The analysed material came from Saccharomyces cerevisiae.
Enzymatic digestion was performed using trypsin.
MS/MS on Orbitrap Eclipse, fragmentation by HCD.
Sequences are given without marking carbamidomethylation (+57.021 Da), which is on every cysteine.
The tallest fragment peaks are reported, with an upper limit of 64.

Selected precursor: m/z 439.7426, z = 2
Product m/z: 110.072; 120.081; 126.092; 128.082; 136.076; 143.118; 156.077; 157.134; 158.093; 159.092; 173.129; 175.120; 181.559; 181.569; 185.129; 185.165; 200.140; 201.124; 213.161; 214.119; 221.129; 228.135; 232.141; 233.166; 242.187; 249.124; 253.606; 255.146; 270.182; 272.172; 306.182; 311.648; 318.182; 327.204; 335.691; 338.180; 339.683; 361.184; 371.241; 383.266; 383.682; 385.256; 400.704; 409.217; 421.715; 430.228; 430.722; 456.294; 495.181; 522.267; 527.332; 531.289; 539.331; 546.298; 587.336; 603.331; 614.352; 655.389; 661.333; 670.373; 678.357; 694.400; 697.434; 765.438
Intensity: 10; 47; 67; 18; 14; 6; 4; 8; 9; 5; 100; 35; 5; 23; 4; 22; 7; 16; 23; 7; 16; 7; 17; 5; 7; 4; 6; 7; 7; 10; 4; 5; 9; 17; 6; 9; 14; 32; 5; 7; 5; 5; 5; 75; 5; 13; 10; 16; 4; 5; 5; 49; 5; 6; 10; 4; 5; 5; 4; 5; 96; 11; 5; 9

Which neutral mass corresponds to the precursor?
877.471 Da [(m/z − 1.00728) × 2].

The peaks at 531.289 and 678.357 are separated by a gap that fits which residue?
Between the peaks lies a gap of 147.068, matching phenylalanine (F), for which the residue mass is 147.068.

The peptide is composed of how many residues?
It contains 7 residues.

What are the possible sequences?
SLFK(+42.01)EGR (prob. 0.98)

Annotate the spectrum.
120.081 is immonium F, 126.092 is immonium K(ac)-NH3, 143.118 is immonium K(ac), 158.093 is y1-NH3+, 173.129 is a2+, 175.120 is y1+, 201.124 is b2+, 232.141 is y2+, 318.182 is int FK(+42.01), 339.683 is y5++, 361.184 is y3+, 531.289 is y4+, 661.333 is y5-NH3+, 678.357 is y5+

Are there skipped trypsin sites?
There are none.

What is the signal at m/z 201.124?
Assignment for m/z 201.124: b2+, i.e. the first 2 residues (SL), charge 1+.